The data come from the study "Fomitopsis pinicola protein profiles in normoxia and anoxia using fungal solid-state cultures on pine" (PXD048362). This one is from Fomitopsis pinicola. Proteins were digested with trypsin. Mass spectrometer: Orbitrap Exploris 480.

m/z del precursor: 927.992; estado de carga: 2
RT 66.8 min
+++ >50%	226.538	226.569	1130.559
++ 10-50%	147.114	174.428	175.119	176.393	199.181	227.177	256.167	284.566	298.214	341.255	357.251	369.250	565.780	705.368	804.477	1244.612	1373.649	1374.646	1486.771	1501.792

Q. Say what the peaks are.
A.
  175.119 y1 +R
  705.368 y6
  1130.559 y10
  565.780 y10²⁺
  1244.612 y11 +N
  1373.649 y12 +E
  227.177 b2 +II
  298.214 b3 +A
  369.250 b4 +A
  804.477 b8-H2O
  199.181 a2
  341.255 a4
  256.167 internal IAA
  1374.646 y12 13C

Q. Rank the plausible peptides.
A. IIAAIENPNDVC(cam)VISAR
ID confidence: very high
Alternative assignments: none found

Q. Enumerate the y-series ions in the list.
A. y1, y6, y10, y11 and y12.